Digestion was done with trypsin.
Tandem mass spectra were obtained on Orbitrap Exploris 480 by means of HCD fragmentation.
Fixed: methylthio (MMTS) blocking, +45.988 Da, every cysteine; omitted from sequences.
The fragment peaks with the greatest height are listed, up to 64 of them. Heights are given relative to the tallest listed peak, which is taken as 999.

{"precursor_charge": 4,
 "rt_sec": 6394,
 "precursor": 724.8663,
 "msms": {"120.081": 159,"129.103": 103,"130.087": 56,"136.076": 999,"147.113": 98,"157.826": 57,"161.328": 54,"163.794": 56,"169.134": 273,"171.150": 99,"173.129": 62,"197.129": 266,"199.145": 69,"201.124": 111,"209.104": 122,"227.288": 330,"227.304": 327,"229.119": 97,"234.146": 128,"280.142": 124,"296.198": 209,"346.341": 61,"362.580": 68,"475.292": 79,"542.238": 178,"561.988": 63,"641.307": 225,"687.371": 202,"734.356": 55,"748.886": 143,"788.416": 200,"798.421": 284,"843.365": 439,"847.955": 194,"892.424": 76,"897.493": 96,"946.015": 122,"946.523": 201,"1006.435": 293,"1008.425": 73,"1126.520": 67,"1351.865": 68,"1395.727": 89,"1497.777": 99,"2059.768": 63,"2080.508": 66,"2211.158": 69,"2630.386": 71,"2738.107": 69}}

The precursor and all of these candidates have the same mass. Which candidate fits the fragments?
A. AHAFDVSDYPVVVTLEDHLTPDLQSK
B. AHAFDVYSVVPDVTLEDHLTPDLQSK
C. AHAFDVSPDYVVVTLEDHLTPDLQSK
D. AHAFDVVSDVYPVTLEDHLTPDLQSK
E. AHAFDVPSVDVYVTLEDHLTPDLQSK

A. Matches (b and y ions) = 17 for A, 12 for B, 14 for C, 12 for D and 12 for E.

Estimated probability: 99%
Peak annotations: {"147.113": "y1", "234.146": "y2", "475.292": "y4", "687.371": "y6", "788.416": "y7", "1395.727": "y12", "748.886": "y13(2+)", "798.421": "y14(2+)", "847.955": "y15(2+)", "897.493": "y16(2+)", "946.015": "y17(2+)", "209.104": "b2", "280.142": "b3", "542.238": "b5", "641.307": "b6", "843.365": "b8", "1006.435": "b9", "129.103": "y1-H2O", "130.087": "y1-NH3", "169.134": "internal PV-CO", "171.150": "internal VV-CO", "173.129": "internal VT-CO", "197.129": "internal PV", "199.145": "internal VV", "201.124": "internal VT", "229.119": "internal DL", "296.198": "internal PVV", "120.081": "immonium F", "136.076": "immonium Y", "946.523": "y17(2+) isotope"}